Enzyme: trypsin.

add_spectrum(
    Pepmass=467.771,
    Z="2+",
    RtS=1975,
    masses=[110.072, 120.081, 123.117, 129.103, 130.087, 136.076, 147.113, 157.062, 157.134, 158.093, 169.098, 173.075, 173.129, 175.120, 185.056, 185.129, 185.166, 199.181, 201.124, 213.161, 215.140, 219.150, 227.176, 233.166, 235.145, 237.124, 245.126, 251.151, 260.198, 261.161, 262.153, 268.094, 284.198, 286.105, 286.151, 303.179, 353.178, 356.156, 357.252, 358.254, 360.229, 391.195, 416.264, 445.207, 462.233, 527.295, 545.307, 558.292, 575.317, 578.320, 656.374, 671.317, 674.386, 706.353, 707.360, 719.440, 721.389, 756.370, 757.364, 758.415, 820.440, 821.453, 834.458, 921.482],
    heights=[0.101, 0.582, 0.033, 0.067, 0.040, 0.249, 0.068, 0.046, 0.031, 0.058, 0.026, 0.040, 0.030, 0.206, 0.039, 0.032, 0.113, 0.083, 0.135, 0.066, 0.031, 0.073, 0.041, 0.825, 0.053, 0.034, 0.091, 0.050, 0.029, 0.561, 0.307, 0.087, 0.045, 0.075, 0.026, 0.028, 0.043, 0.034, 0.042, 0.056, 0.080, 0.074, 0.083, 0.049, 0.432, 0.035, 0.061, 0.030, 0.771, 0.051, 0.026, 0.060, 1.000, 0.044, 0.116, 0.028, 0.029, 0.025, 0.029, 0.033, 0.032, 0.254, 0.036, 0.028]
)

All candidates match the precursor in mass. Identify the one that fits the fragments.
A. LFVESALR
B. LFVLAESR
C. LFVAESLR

Choose B, LFVLAESR.

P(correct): 99%
Peaks accounted for: 120.08 -> immonium F; 157.13 -> internal LA-28; 158.09 -> y_1-17; 175.12 -> y_1; 185.13 -> internal LA; 185.17 -> internal VL-28; 213.16 -> internal VL; 233.17 -> a_2; 245.13 -> y_2-17; 261.16 -> b_2; 262.15 -> y_2; 284.20 -> internal VLA; 360.23 -> b_3; 391.20 -> y_3; 445.21 -> y_4-17; 462.23 -> y_4; 558.29 -> y_5-17; 575.32 -> y_5; 656.37 -> y_6-18; 674.39 -> y_6; 821.45 -> y_7